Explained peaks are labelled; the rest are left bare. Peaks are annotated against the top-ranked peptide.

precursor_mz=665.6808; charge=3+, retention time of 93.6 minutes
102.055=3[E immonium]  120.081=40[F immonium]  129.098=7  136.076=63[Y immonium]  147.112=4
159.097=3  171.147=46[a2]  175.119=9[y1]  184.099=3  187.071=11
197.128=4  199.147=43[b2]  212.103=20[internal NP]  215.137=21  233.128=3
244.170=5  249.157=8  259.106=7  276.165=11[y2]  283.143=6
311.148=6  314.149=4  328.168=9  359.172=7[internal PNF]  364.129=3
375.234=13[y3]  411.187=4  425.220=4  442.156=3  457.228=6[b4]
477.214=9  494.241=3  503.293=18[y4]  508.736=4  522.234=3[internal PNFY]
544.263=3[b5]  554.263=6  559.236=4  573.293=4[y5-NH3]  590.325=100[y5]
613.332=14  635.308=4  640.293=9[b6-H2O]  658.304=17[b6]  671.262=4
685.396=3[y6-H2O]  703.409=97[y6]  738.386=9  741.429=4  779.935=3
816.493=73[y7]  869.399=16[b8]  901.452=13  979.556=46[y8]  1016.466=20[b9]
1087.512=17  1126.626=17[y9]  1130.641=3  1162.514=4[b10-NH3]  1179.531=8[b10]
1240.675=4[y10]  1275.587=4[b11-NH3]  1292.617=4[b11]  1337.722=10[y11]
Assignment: VVEQ(deam)SNPNFYLISQVTR
Estimated probability: 0.95
Modifications: deamidation on Q4 | Molecular formula: C89H139N23O29 | Precursor error: +4.8 ppm | Matched intensity: 78% | Cleavages seen: 14 of 16 | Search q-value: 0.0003 | Precursor neutral mass: 1994.021 Da | Residues the ladder does not order: E3-Q4

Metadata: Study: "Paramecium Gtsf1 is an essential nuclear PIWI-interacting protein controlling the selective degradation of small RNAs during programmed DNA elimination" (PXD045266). Sample organism: Paramecium triaurelia. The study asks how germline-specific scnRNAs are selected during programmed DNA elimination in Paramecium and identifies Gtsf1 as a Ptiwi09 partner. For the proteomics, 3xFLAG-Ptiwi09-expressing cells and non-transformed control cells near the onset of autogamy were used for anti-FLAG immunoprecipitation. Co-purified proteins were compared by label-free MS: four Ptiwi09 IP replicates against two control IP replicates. Experimental condition: strain: 51; material: whole cells; time: about 1.5 h before onset of autogamy; extract: anti-FLAG immunoprecipitation. The proteins were cleaved with trypsin. Spectra from LTQ Orbitrap Elite.